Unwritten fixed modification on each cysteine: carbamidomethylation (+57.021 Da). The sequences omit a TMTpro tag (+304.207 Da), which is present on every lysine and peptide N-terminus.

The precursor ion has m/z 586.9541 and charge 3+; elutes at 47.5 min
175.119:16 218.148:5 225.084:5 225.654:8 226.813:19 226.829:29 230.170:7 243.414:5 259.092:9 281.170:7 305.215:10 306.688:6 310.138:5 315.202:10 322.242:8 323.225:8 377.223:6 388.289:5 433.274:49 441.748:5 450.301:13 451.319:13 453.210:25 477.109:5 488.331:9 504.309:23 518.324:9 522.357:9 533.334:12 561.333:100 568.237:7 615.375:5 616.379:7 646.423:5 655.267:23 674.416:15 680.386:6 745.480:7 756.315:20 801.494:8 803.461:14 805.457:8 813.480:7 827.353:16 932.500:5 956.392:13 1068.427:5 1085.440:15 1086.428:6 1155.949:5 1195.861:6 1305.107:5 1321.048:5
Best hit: QQIEEATSDYDR
Match probability: 0.99
Lower-ranked matches: -
Modified residues: only the fixed ones; Chemical formula: C67[13C]7H116N18[15N]2O29; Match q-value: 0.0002; Measured neutral mass: 1757.840 Da; Residues the ladder does not order: Y10-D11
Explained peaks:
  175.119 y1+
  259.092 EE internal
  305.215 whole tag
  433.274 b1+
  453.210 y3+
  533.334 a2+
  561.333 b2+
  568.237 y4+
  646.423 a3+
  655.267 y5+
  674.416 b3+
  756.315 y6+
  803.461 b4+
  827.353 y7+
  932.500 b5+
  956.392 y8+
  1085.440 y9+

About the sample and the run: The digestion used trypsin. The data come from Orbitrap Fusion Lumos.